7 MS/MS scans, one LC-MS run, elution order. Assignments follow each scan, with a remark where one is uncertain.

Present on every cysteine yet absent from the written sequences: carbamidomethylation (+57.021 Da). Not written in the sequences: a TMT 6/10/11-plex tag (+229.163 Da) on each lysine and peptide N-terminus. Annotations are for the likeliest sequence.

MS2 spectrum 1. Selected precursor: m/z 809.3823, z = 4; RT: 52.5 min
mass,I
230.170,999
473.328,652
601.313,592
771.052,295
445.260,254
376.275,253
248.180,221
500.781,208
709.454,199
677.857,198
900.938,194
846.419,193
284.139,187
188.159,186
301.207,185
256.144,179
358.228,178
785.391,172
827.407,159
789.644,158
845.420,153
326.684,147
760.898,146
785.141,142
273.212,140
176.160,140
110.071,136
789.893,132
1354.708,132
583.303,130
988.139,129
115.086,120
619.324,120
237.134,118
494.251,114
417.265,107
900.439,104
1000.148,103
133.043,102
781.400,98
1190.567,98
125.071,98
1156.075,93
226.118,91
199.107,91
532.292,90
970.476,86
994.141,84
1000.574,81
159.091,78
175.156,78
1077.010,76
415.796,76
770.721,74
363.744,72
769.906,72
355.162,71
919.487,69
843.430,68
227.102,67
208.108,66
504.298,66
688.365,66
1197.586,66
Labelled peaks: 376.275 (y1+), 473.328 (y2+), 363.744 (y4++), 500.781 (y7++), 1354.708 (y10+), 677.857 (y10++), 301.207 (b1+), 358.228 (b2+), 445.260 (b3+), 532.292 (b4+), 619.324 (b5+), 845.420 (b7+), 709.454 (y4-NH3+), 601.313 (b5-H2O+), 827.407 (b7-H2O+), 273.212 (a1+), 417.265 (a3+), 504.298 (a4+), 355.162 (internal-PQE), 133.043 (immonium C(cam)), 159.091 (immonium W), 230.170 (cleaved tag)
Peptide call: AGSSSPEPWARPSCT[Phospho]PQEGGCPRPK
Reliability: 0.65
Alternative assignments: AGSSS[Phospho]PEPWARPSCTPQEGGCPRPK - 0.15; AGSSSPEPWARPS[Phospho]CTPQEGGCPRPK - 0.10
The peaks do not settle the modification site.

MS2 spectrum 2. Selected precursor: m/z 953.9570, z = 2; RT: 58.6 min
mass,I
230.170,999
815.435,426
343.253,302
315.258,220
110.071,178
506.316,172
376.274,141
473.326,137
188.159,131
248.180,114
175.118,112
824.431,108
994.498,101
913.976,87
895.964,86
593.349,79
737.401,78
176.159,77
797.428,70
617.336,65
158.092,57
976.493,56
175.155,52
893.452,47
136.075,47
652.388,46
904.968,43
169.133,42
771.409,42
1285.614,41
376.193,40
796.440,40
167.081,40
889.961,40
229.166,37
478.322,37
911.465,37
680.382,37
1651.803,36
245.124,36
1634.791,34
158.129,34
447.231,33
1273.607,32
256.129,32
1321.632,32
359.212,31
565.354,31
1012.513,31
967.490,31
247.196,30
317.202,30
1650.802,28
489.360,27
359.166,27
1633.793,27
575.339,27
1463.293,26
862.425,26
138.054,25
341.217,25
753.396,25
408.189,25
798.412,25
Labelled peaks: 175.118 (y1+), 376.193 (y4+), 447.231 (y5+), 617.336 (y7+), 815.435 (y9+), 343.253 (b1+), 506.316 (b2+), 593.349 (b3+), 680.382 (b4+), 737.401 (b5+), 824.431 (b6+), 911.465 (b7+), 158.092 (y1-NH3+), 245.124 (y2-NH3+), 359.166 (y4-NH3+), 797.428 (y9-H2O+), 798.412 (y9-NH3+), 575.339 (b3-H2O+), 893.452 (b7-H2O+), 994.498 (b8-H3PO4+), 315.258 (a1+), 478.322 (a2+), 565.354 (a3+), 652.388 (a4+), 796.440 (a6+), 904.968 (parent-H3PO4++), 256.129 (internal-PTG), 136.075 (immonium Y), 230.170 (cleaved tag)
Peptide call: LYSSGSST[Phospho]PTGLAGGSR
Reliability: 0.95
Mods: phosphorylation on T8

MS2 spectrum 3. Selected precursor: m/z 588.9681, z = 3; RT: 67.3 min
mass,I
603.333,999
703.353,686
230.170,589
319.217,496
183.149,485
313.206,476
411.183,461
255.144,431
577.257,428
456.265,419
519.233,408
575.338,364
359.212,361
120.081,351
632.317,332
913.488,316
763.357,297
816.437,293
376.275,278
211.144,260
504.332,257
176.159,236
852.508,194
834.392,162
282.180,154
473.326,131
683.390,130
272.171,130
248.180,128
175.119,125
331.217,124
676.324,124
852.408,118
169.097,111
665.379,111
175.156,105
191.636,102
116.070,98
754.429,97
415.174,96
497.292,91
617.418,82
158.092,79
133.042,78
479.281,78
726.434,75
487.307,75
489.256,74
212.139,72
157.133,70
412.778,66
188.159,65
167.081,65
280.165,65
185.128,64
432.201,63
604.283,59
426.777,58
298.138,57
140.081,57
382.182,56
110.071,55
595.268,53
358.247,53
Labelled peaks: 175.119 (y1+), 272.171 (y2+), 432.201 (y3+), 519.233 (y4+), 632.317 (y5+), 703.353 (y6+), 816.437 (y7+), 913.488 (y8+), 411.183 (b1+), 595.268 (b3+), 852.408 (b6+), 158.092 (y1-NH3+), 255.144 (y2-NH3+), 415.174 (y3-NH3+), 497.292 (b3-H3PO4+), 577.257 (b3-H2O+), 676.324 (b4-H2O+), 683.390 (b5-H3PO4+), 763.357 (b5-H2O+), 754.429 (b6-H3PO4+), 834.392 (b6-H2O+), 282.180 (internal-APL), 133.042 (immonium C(cam)), 230.170 (cleaved tag)
Peptide call: T[Phospho]PSVSAPLALSCPR
Reliability: 0.98
Mods: phosphorylation on T1

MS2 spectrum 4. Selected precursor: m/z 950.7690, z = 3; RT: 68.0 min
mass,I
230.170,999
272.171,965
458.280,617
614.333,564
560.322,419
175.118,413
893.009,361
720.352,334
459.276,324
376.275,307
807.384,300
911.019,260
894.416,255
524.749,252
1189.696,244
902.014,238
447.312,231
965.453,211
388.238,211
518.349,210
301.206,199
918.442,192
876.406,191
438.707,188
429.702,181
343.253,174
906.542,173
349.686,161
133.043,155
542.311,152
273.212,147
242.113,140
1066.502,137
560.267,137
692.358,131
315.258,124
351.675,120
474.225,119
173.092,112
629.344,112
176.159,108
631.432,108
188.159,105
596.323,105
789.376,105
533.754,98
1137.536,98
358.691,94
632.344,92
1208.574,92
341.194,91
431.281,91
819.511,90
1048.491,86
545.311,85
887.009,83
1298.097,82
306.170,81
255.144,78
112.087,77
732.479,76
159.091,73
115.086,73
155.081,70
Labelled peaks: 175.118 (y1+), 272.171 (y2+), 301.206 (b1+), 388.238 (b2+), 459.276 (b3+), 560.322 (b4+), 720.352 (b5+), 807.384 (b6+), 894.416 (b7+), 965.453 (b8+), 1066.502 (b9+), 1137.536 (b10+), 1208.574 (b11+), 255.144 (y2-NH3+), 341.194 (y3-H3PO4+), 542.311 (b4-H2O+), 789.376 (b6-H2O+), 876.406 (b7-H2O+), 1048.491 (b9-H2O+), 273.212 (a1+), 431.281 (a3+), 692.358 (a5+), 112.087 (immonium R-NH3), 133.043 (immonium C(cam)), 159.091 (immonium W), 230.170 (cleaved tag)
Peptide call: ASATCSSATAAASSGLEEWTSRS[Phospho]PR
Reliability: 0.90
Mods: phosphorylation on S23

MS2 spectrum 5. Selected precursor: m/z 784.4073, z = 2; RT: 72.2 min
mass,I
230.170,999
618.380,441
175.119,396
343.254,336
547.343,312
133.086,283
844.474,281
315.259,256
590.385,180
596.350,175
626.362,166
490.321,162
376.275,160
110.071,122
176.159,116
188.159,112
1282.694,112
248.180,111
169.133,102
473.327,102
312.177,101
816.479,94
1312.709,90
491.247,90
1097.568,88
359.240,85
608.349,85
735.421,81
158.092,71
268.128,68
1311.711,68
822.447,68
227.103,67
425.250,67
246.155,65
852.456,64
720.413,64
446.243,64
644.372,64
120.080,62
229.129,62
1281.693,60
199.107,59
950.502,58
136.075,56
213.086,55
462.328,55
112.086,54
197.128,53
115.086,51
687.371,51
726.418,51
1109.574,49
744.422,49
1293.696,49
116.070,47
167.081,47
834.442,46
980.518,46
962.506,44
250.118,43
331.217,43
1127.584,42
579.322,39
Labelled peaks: 175.119 (y1+), 246.155 (y2+), 359.240 (y3+), 343.254 (b1+), 490.321 (b2+), 547.343 (b3+), 618.380 (b4+), 844.474 (b6+), 158.092 (y1-NH3+), 229.129 (y2-NH3+), 626.362 (y6-H3PO4+), 852.456 (y8-H3PO4+), 980.518 (y10-H3PO4+), 1127.584 (y11-H3PO4+), 315.259 (a1+), 462.328 (a2+), 590.385 (a4+), 816.479 (a6+), 735.421 (parent-H3PO4++), 112.086 (immonium R-NH3), 120.080 (immonium F), 230.170 (cleaved tag)
Peptide call: LFGAPEPS[Phospho]TIAR
Reliability: 0.55
Alternative assignments: LFGAPEPST[Phospho]IAR - 0.45
The peaks do not settle the modification site.

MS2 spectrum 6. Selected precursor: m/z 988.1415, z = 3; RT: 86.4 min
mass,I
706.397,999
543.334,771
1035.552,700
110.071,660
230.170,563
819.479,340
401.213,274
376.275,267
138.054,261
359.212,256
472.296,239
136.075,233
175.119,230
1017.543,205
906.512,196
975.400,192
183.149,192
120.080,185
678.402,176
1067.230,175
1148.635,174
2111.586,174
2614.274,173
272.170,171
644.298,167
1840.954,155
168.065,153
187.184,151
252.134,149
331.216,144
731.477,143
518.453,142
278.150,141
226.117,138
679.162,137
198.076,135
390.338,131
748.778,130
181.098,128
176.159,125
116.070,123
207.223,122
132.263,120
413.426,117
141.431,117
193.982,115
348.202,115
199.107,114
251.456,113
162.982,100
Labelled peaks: 175.119 (y1+), 401.213 (y3+), 359.212 (b1+), 472.296 (b2+), 543.334 (b3+), 706.397 (b4+), 819.479 (b5+), 906.512 (b6+), 1035.552 (b7+), 1148.635 (b8+), 644.298 (y6-H3PO4+), 975.400 (y9-H3PO4+), 1017.543 (b7-H2O+), 331.216 (a1+), 678.402 (a4+), 181.098 (internal-PT-H2O), 199.107 (internal-PT), 348.202 (internal-PLH), 110.071 (immonium H), 136.075 (immonium Y), 230.170 (cleaved tag)
Peptide call: ELAYLSELPPTPLHVSEDSSS[Phospho]PER
Reliability: 0.50
Alternative assignments: ELAYLSELPPTPLHVSEDS[Phospho]SSPER - 0.20; ELAYLSELPPTPLHVSEDSS[Phospho]SPER - 0.15
The peaks do not settle the modification site.

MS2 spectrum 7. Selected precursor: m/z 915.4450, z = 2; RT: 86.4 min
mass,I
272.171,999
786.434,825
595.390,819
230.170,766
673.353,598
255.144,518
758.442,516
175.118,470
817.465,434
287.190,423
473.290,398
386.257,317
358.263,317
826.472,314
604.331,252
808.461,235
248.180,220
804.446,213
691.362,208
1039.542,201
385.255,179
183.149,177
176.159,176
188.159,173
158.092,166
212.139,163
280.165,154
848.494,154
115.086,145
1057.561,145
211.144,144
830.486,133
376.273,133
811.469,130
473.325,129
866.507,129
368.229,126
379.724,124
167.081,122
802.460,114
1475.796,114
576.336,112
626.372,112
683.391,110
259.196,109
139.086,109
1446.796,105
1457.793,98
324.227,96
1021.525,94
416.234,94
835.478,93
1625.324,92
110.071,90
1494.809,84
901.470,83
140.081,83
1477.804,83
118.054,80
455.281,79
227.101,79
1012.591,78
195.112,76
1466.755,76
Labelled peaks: 175.118 (y1+), 272.171 (y2+), 385.255 (y3+), 595.390 (y5+), 287.190 (b1+), 386.257 (b2+), 473.290 (b3+), 604.331 (b4+), 691.362 (b5+), 804.446 (b6+), 158.092 (y1-NH3+), 255.144 (y2-NH3+), 368.229 (y3-NH3+), 455.281 (b3-H2O+), 673.353 (b5-H2O+), 786.434 (b6-H2O+), 259.196 (a1+), 358.263 (a2+), 576.336 (a4+), 183.149 (internal-LP-CO), 211.144 (internal-LP), 324.227 (internal-PLL), 230.170 (cleaved tag)
Peptide call: GVSMSLPS[Phospho]S[Phospho]PLLPR
Reliability: 0.95
Mods: phosphorylation on S8 and phosphorylation on S9

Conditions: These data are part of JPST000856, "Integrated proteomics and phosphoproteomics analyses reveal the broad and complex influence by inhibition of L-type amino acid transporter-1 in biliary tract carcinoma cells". Source species: Homo sapiens. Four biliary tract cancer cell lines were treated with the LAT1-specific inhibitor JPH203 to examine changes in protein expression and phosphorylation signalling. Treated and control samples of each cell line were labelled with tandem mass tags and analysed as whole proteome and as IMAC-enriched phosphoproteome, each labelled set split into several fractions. Recorded for this sample: strain: KKU-100; material: biliary tract cancer cells; extract: IMAC phosphopeptide enrichment. Protein cleavage by trypsin. The peptides were measured on Q Exactive.